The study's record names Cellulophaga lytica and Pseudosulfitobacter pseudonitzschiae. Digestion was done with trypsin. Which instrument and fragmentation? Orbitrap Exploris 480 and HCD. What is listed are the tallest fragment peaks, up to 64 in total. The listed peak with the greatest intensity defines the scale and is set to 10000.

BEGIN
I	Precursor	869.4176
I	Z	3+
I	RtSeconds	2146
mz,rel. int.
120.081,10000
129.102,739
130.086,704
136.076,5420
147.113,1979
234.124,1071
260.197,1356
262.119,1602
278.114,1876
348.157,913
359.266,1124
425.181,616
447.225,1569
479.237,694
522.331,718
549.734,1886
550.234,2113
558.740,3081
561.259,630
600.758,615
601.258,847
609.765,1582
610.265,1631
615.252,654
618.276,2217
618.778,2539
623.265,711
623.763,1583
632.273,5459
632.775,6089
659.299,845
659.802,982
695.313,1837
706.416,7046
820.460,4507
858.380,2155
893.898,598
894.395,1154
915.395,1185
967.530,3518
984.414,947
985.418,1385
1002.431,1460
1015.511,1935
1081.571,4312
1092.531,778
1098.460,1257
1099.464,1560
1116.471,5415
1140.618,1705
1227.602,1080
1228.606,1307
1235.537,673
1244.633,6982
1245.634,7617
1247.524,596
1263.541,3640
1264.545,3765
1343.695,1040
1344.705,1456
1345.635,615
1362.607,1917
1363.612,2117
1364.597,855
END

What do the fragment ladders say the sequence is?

Precursor m/z 869.4176, charge 3+, neutral mass 2605.231 Da.

The y-ion series, read from the C-terminus, with a start of 19.018 (water plus a proton):
y1 147.113: +128.095 = K
y2 260.197: +113.084 = L/I
y3 359.266: +99.069 = V
y4 522.331: +163.065 = Y
y6 706.416: +184.085 = possibly P + S (order not shown)
y7 820.460: +114.044 = N
y8 967.530: +147.070 = F
y9 1081.571: +114.041 = N
y10 1244.633: +163.062 = Y
y11 1343.695: +99.062 = V
MH+ - last y ion: 1262.54 = an open gap

The b ions, taken from the N-terminus, build up from a proton (1.007):
b(n) 479.237: +478.230 = an open gap
b(n) 695.313: +216.076 = possibly C + L/I, or D + T, or E + S (order not shown)
b(n) 858.380: +163.067 = Y
b(n) 915.395: +57.015 = G
b(n) 1002.431: +87.036 = S
b(n) 1116.471: +114.040 = N
b(n) 1263.541: +147.070 = F
b(n) 1362.607: +99.066 = V

Putting the steps together: <gap 478.230><gap 216.076>YGSNFVYNFN<gap 184.085>YVLK. This is not a full sequence. I and L are not distinguished.

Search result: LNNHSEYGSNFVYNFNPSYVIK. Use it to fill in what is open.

LNNH accounts for the 478.230 gap (calc. 478.229).
SE accounts for the 216.076 gap (calc. 216.075).
PS accounts for the 184.085 gap (calc. 184.085).
Peptide mass: 2605.224 Da (calculated).

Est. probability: 99%
Assigned peaks: y(1) +K 147.113; y(2) +I 260.197; y(3) +V 359.266; y(4) +Y 522.331; y(6) +PS 706.416; y(7) +N 820.460; y(8) +F 967.530; y(9) +N 1081.571; y(10) +Y 1244.633; y(11) +V 1343.695; b(4) 479.237; b(6) +SE 695.313; b(6)^2 348.157; b(7) +Y 858.380; b(8) +G 915.395; b(9) +S 1002.431; b(10) +N 1116.471; b(10)^2 558.740; b(11) +F 1263.541; b(11)^2 632.273; b(12) +V 1362.607; b(15)^2 +YNF 893.898; y(1)-H2O 129.102; y(1)-NH3 130.086; y(10)-NH3 1227.602; b(9)-H2O 984.414; b(10)-H2O 1098.460; b(10)-H2O^2 549.734; b(11)-H2O^2 623.265; b(11)-NH3^2 623.763; internal-NF-CO 234.124; internal-NF 262.119; internal-YN 278.114; internal-YNF 425.181; internal-PSYV 447.225; imm F 120.081; imm Y 136.076; b(10)-H2O^2 M+1 550.234; b(11)^2 M+1 632.775; b(15)^2 M+1 894.395; b(10)-H2O M+1 1099.464; y(10)-NH3 M+1 1228.606; y(10) M+1 1245.634; b(11) M+1 1264.545; y(11) M+1 1344.705; b(12) M+1 1363.612